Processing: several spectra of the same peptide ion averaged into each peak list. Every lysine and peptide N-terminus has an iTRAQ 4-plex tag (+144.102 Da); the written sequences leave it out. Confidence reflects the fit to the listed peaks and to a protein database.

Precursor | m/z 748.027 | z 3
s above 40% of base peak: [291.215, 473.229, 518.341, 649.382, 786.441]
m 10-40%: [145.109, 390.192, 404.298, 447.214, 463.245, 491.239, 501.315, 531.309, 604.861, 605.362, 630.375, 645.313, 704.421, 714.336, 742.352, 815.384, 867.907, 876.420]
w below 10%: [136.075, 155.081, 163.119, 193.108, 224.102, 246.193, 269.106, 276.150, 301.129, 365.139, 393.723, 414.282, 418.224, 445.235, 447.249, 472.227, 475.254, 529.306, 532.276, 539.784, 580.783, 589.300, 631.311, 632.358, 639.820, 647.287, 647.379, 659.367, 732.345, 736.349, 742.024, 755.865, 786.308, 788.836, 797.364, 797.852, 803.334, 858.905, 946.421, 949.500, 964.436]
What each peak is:
136.075  Y immonium
145.109  tag ion
155.081  internal-PG
269.106  internal-HM
276.150  b1
291.215  y1
301.129  internal-YH
390.192  b2
393.723  y5^2
404.298  y2
463.245  a3
473.229  b3-18
475.254  y6^2
491.239  b3
501.315  y3-17
518.341  y3
532.276  y7^2
580.783  y8-17^2
589.300  y8^2
631.311  y9-17^2
632.358  y4-17
639.820  y9^2
645.313  b5
649.382  y4
714.336  b6-18
732.345  b6
742.024  p-18^3
742.352  p-17^3
755.865  y11^2
786.441  y5
788.836  b13-17^2
815.384  b7-18
867.907  y14-17^2
876.420  y14^2
946.421  b8-18
949.500  y6
964.436  b8
Rank 1: MNTPGSTMTNNYHMNIK, 0.99
Elemental formula: C88[13C]6H152N26[15N]2O29S3; Calculated mass: 2241.0584 Da; Stretches of unproven order: P4-G5, T7-M8

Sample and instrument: Derived from Plasmodium falciparum. How were the ions fragmented? By HCD.